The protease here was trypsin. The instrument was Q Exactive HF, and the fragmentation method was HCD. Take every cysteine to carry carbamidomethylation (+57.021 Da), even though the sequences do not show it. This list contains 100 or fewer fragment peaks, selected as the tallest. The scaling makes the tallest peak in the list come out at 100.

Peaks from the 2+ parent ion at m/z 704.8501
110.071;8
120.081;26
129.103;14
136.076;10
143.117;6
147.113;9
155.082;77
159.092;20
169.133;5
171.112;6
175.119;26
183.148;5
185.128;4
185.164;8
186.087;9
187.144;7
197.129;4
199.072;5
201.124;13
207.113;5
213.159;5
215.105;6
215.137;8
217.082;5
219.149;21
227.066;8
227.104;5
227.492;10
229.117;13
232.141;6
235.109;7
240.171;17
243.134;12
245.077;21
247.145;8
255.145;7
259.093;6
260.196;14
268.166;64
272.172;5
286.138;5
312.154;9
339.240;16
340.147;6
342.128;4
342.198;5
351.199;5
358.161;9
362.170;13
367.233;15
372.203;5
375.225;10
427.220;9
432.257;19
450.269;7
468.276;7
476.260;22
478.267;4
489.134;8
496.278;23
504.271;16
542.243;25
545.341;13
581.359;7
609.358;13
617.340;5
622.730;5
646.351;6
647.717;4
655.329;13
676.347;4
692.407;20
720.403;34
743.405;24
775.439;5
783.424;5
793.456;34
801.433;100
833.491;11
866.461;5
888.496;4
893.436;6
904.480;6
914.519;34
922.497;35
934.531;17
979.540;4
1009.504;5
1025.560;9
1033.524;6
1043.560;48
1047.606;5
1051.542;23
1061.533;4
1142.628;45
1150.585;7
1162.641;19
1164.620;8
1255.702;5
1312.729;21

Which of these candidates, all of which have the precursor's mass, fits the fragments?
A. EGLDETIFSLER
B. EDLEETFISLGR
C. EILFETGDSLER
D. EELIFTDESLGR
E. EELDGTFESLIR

Candidate B. Totals of matched b and y ions: 2 for A, 11 for B, 3 for C, 4 for D and 3 for E.

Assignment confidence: very strong
Fragment ions: 922.497 y8 | 793.456 y7 | 175.119 y1 | 120.081 imm. F | 1051.542 y9 | 245.077 b2 | 692.407 y6 | 432.257 y4 | 545.341 y5 | 358.161 b3 | 227.066 b2-H2O | 1164.620 y10 | 232.141 y2 | 340.147 b3-H2O | 1033.524 y9-H2O | 904.480 y8-H2O | 775.439 y7-H2O | 217.082 a2